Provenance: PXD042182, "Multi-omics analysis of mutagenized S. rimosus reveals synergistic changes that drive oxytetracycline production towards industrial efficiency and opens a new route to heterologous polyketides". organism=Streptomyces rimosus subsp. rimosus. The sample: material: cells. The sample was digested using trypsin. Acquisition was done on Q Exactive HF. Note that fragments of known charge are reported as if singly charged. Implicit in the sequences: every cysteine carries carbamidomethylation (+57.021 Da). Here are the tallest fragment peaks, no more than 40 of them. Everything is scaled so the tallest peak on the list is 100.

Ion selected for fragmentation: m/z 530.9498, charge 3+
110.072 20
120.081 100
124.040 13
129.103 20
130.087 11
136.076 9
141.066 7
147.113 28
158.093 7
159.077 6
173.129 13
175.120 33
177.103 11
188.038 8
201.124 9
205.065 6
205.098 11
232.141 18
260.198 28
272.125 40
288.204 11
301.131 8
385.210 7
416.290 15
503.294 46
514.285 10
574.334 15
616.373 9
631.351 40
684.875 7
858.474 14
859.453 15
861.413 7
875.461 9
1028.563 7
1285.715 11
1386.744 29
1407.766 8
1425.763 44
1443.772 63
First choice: FGTTRPAAGTGAGTGLR, confident
Elemental formula: C67H111N23O22 | Calculated monoisotopic mass: 1589.8274 Da | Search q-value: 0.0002 | From protein: Linear gramicidin synthase subunit B (lgrB1, A0ABY3YSQ8) | Location: 1988-2004 | Organism: Streptomyces rimosus | Measured neutral mass: 1589.828 Da
Labelled peaks:
mz,ion
175.120,y1
288.204,y2
503.294,y5
574.334,y6
631.351,y7
1028.563,y12
1285.715,y14
1386.744,y15
1443.772,y16
205.098,b2
859.453,b9
158.093,y1-NH3
684.875,y15-H2O 2+
1425.763,y16-H2O
177.103,a2
141.066,internal GT-H2O
159.077,internal GT
120.081,Imm-F